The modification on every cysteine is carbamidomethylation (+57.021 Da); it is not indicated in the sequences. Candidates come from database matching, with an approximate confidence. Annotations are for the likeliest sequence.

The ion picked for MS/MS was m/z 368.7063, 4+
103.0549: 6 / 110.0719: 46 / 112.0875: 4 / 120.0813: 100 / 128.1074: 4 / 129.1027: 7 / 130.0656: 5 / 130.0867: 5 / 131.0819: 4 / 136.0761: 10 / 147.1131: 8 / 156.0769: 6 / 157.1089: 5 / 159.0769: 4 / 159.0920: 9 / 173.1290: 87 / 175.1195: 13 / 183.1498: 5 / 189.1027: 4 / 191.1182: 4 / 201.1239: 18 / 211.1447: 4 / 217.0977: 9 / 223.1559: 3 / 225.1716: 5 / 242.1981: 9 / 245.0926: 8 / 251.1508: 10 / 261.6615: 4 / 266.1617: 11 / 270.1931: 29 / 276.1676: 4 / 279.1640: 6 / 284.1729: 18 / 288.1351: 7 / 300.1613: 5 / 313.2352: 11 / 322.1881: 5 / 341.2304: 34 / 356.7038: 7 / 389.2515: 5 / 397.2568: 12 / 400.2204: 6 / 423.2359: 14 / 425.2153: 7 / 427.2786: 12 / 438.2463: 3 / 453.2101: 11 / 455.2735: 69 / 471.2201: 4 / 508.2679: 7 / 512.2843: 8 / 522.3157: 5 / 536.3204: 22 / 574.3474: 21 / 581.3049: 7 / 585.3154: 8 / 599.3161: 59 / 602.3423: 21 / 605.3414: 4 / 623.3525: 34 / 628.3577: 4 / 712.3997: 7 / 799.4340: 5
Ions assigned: 147.11 -> y1; 284.17 -> y2; 397.26 -> y3; 512.28 -> y4; 599.32 -> y5; 300.16 -> y5²⁺; 712.40 -> y6; 356.70 -> y6²⁺; 799.43 -> y7; 400.22 -> y7²⁺; 270.19 -> b2; 341.23 -> b3; 455.27 -> b4; 602.34 -> b5; 129.10 -> y1-H2O; 130.09 -> y1-NH3; 266.16 -> y2-H2O; 581.30 -> y5-H2O; 438.25 -> b4-NH3; 585.32 -> b5-NH3; 242.20 -> a2; 313.24 -> a3; 427.28 -> a4; 574.35 -> a5; 131.08 -> int(AS-CO); 159.08 -> int(AS); 173.13 -> int(SL-CO); 201.12 -> int(SL); 223.16 -> int(LH-CO); 251.15 -> int(LH); 453.21 -> int(SDLH); 110.07 -> immonium H; 112.09 -> immonium R-NH3; 120.08 -> immonium F
Ranked matches:
1) RLANFASLSDLHK | 0.99
Mods: none
Monoisotopic mass: 1470.7943 Da
Matched intensity: 75%
Precursor neutral mass: 1470.796 Da
Order taken from the database: R1-L2

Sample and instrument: Sample organism: Homo sapiens. The digest was prepared with trypsin. Spectra were acquired by HCD fragmentation.